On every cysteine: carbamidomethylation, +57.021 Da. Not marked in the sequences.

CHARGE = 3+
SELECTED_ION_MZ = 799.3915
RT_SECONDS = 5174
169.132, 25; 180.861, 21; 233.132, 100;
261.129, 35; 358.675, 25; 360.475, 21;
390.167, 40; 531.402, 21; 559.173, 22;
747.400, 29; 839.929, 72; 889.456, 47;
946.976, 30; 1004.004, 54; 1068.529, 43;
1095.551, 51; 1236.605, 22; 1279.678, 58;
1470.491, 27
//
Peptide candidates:
1. M(+15.99)LENDVADNVAIGDHGAADILAR: 90%
Calculated monoisotopic mass: 2395.1438 Da; Mass error: +3.7 ppm; Backbone bonds with an ion: 7 of 22; Protein: Methylthioribose-1-phosphate isomerase (BV898_15007, A0A9X6RK02); Residues: 135-157; Species: Hypsibius exemplaris; Measured neutral mass: 2395.153 Da
Ions assigned: a2 (233.132), b2 (261.129), b3 (390.167), y17++ (839.929), y18++ (889.456), y19++ (946.976), y20++ (1004.004), y21++ (1068.529), y11 (1095.551), y13 (1279.678)

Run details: The study covers Ramazzottius varieornatus and Hypsibius exemplaris. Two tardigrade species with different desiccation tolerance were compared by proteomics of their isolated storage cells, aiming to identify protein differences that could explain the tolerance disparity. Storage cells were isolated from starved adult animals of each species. Sample details: material: storage cells; treatment: starved 48 h. The peptides result from digestion with trypsin. Data were collected with HCD fragmentation on Orbitrap Exploris 480.